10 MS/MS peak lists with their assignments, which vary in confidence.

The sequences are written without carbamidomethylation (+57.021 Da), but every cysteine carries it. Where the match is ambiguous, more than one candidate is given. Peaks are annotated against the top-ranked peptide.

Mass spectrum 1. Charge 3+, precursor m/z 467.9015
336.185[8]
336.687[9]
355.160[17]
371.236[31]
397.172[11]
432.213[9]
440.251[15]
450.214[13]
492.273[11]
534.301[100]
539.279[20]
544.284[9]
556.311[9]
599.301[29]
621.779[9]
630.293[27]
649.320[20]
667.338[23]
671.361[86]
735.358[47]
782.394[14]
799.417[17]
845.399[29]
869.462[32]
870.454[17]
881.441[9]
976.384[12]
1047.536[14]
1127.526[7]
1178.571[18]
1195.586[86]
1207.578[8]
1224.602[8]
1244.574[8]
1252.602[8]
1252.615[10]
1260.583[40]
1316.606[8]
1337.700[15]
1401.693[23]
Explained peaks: -
Proposed sequence: unidentified
Neutral mass: 1400.683 Da

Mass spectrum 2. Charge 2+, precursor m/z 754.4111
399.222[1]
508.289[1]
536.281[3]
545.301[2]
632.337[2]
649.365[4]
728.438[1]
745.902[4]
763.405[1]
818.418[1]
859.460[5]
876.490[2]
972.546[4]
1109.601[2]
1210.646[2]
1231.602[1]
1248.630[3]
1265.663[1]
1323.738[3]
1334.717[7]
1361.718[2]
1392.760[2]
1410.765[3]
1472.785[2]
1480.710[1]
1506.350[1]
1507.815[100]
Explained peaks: b4 at 399.22 | a5 at 508.29 | b5 at 536.28 | y5 at 545.30 | y6 at 632.34 | b6 at 649.37 | precursor-17(2+) at 745.90 | b7 at 763.41 | y8 at 859.46 | b8 at 876.49 | y9 at 972.55 | y10 at 1109.60 | y11 at 1210.65 | b12-17 at 1231.60 | b12 at 1248.63 | y12 at 1323.74 | b13 at 1361.72 | y13-18 at 1392.76 | y13 at 1410.77 | precursor at 1507.82
Proposed sequence: PSLTHLNLSGNNLK
Probability: 99%
Also possible: none found
Elemental formula: C65H110N20O21; Calculated mass: 1506.8154 Da; Neutral mass: 1506.808 Da

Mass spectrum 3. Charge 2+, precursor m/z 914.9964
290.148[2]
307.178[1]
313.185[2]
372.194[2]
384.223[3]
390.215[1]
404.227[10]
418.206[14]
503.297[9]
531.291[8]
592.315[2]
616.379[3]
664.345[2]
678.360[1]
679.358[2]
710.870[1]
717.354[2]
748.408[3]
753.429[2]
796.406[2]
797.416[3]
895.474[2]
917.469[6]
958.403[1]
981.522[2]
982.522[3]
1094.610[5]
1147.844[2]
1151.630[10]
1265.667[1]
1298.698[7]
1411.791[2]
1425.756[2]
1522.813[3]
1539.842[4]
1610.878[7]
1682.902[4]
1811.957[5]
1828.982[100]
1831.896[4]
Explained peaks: b3 at 290.15 | int. AQI at 313.19 | int. AAQI at 384.22 | a4 at 390.22 | y3 at 404.23 | b4 at 418.21 | y4 at 503.30 | b5 at 531.29 | y5 at 616.38 | b6 at 678.36 | y6 at 753.43 | b14-18(2+) at 797.42 | y8 at 981.52 | y9 at 1094.61 | y10 at 1151.63 | y11 at 1298.70 | y12 at 1411.79 | b13 at 1425.76 | y13-17 at 1522.81 | y13 at 1539.84 | y14 at 1610.88 | precursor at 1828.98
Proposed sequence: FAAQIFGLNNHLVWAK
Probability: 99%
Also possible: none found
Elemental formula: C88H129N23O20; Calculated mass: 1827.9784 Da; Neutral mass: 1827.978 Da

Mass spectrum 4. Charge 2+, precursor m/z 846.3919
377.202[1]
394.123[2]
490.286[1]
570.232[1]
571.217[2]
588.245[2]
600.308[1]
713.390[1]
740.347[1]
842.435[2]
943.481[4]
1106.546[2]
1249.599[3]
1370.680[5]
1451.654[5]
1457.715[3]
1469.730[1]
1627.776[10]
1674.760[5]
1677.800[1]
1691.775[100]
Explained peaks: y3 at 377.20 | y4 at 490.29 | y11 at 1370.68 | y12 at 1457.72 | precursor at 1691.78
Proposed sequence: M(ox)SSPCHIEMILTEK
Probability: 90%
Also possible: none found
Elemental formula: C70H118N18O24S3; Calculated mass: 1690.7729 Da; Neutral mass: 1690.769 Da

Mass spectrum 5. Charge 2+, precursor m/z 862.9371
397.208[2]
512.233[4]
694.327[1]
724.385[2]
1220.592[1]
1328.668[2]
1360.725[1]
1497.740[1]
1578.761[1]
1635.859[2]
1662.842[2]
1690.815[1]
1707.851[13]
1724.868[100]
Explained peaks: y3 at 397.21 | y4 at 512.23 | b6 at 694.33 | y6 at 724.39 | b12 at 1328.67 | y13 at 1497.74 | b14 at 1578.76 | precursor at 1724.87
Proposed sequence: NLNTNHGHILVDYSK
Probability: 90%
Also possible: none found
Elemental formula: C75H117N23O24; Calculated mass: 1723.8642 Da; Neutral mass: 1723.860 Da

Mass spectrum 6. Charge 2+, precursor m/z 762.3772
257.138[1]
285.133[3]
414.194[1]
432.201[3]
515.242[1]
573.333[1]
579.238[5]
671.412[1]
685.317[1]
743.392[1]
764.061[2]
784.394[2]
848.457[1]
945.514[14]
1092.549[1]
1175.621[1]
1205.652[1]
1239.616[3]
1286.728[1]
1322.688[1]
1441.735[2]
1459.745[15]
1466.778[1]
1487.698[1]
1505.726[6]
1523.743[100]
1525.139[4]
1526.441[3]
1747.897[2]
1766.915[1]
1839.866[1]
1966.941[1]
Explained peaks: a2 at 257.14 | b2 at 285.13 | b3-18 at 414.19 | b3 at 432.20 | b4-64 at 515.24 | y5 at 573.33 | b4 at 579.24 | y8 at 848.46 | y9 at 945.51 | y10 at 1092.55 | y11-64 at 1175.62 | y11 at 1239.62 | y12-64 at 1322.69 | precursor at 1523.74
Proposed sequence: HFFM(ox)PGFAPLTSR
Probability: 90%
Also possible: none found
Elemental formula: C72H102N18O17S; Calculated mass: 1522.7391 Da; Neutral mass: 1522.740 Da

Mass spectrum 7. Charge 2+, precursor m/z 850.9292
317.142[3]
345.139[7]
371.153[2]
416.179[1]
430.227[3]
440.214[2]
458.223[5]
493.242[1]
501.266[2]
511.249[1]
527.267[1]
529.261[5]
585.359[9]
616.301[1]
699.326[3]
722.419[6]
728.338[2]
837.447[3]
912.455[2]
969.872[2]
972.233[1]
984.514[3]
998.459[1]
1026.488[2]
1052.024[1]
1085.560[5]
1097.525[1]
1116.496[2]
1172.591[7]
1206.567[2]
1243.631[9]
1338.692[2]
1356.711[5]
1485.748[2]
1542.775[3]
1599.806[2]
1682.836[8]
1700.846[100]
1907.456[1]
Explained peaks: a4 at 317.14 | b4 at 345.14 | a5 at 430.23 | b5-18 at 440.21 | b5 at 458.22 | a6 at 501.27 | b6-18 at 511.25 | b6 at 529.26 | y5 at 585.36 | b8-18 at 699.33 | y6 at 722.42 | b14(2+) at 728.34 | y7 at 837.45 | y8 at 984.51 | y9 at 1085.56 | b11 at 1116.50 | y10 at 1172.59 | y11 at 1243.63 | y12-18 at 1338.69 | y12 at 1356.71 | y13 at 1485.75 | y14 at 1542.78 | y15 at 1599.81 | precursor at 1700.85
Proposed sequence: TGGEIASTFDHPELVK
Probability: 99%
Also possible: none found
Elemental formula: C75H117N19O26; Calculated mass: 1699.8417 Da; Neutral mass: 1699.844 Da

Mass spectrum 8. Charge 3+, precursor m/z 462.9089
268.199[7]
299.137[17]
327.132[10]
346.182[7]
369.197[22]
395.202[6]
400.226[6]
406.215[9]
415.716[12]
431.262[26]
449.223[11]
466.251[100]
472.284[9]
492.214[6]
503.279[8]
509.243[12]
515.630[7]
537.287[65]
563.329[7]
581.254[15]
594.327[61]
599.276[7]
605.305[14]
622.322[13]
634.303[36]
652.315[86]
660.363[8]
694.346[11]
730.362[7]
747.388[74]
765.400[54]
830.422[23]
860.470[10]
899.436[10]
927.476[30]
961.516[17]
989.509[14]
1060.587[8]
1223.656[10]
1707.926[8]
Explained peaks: a2 at 299.14 | b2 at 327.13 | y3 at 369.20 | y4-17 at 449.22 | y4 at 466.25 | y5 at 537.29 | b5-18 at 622.32 | y6 at 634.30 | y7-17 at 730.36 | y7 at 747.39 | y8 at 860.47 | y9 at 961.52 | y10 at 1060.59 | y11 at 1223.66
Proposed sequence: YYVTIID(-h2o)APGHR
Probability: 70%
Also possible: YYVT(-h2o)IIDAPGHR (10%)
Neutral mass: 1385.705 Da

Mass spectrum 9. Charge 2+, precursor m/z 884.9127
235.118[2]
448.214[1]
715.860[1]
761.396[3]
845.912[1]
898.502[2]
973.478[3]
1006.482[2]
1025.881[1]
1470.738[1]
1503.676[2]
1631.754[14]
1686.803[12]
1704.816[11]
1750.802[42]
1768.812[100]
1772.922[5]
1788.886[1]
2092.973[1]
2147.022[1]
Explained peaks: b2 at 235.12 | y5 at 761.40 | y7 at 973.48 | y12 at 1631.75 | precursor at 1768.81
Proposed sequence: HPWEVM(ox)PDLYFYR
Probability: 80%
Also possible: none found
Neutral mass: 1767.811 Da

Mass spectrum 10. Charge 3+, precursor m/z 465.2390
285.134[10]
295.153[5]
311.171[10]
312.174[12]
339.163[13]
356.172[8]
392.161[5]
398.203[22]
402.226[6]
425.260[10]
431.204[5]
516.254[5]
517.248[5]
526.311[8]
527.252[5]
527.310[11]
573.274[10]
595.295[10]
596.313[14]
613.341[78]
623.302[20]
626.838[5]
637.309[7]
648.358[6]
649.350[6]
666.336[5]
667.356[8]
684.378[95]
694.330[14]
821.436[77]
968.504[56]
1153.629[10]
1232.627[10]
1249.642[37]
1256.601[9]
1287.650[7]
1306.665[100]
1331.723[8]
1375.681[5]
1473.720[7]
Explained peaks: int. FH at 285.13 | y2-17 at 295.15 | y2 at 312.17 | int. GN(-nh3)AL at 339.16 | int. FHA at 356.17 | y3 at 425.26 | y4 at 526.31 | y5-17 at 596.31 | y5 at 613.34 | y6-17 at 667.36 | y6 at 684.38 | y7 at 821.44 | y8 at 968.50 | y11 at 1249.64 | y12 at 1306.67
Proposed sequence: SGN(-nh3)ALFHASTLHR
Probability: 70%
Also possible: none found
Neutral mass: 1392.695 Da

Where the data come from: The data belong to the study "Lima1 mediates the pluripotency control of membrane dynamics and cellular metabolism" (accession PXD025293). The specimen is from Mus musculus. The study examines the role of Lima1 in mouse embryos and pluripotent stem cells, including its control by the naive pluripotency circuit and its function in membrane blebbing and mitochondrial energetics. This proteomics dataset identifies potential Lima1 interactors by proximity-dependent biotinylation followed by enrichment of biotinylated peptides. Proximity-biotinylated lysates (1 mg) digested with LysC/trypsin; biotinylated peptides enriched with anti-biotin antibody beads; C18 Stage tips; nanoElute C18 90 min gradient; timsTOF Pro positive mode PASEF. The digestion used trypsin. These spectra were measured on timsTOF Pro. These are deconvoluted peaks, so an ion of higher charge, the precursor included, can appear at its 1+ m/z.